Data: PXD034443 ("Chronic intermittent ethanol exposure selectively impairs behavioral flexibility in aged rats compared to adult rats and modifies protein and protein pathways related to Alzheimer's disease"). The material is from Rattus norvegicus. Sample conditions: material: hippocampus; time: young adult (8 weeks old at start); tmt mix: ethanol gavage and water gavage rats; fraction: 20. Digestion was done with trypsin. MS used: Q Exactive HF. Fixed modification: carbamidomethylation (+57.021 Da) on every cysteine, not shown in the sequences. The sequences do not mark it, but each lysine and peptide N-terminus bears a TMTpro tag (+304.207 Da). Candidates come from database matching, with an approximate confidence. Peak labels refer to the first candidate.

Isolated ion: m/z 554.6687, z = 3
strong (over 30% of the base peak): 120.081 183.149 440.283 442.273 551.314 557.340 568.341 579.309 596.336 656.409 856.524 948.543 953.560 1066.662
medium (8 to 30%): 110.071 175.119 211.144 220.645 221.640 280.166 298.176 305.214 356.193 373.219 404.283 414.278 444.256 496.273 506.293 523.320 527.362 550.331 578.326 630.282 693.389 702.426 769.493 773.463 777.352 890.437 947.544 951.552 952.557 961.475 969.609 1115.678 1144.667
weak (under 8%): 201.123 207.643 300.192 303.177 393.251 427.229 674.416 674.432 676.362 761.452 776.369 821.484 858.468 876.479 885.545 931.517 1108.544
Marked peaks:
175.119 y1 +R
373.219 y3 +PT
444.256 y4 +A
557.340 y5 +L
656.409 y6 +V
769.493 y7 +L
856.524 y8 +S
969.609 y9 +I
1066.662 y10 +P
596.336 b2 +QY
693.389 b3 +P
356.193 y3-NH3
427.229 y4-NH3
578.326 b2-H2O
579.309 b2-NH3
676.362 b3-NH3
876.479 b5-NH3
568.341 a2
183.149 int. PI-CO
201.123 int. IS
211.144 int. PI
280.166 int. PIS-H2O
298.176 int. PIS
300.192 int. SLV
305.214 whole tag
Proposed peptide: QYPISLVLAPTR
Confidence: 99%
Chemical formula: C71[13C]7H129N17[15N]2O20
Cleavages seen: 9 of 11
Order not fixed by the main ion series: Q1-Y2, P10-T11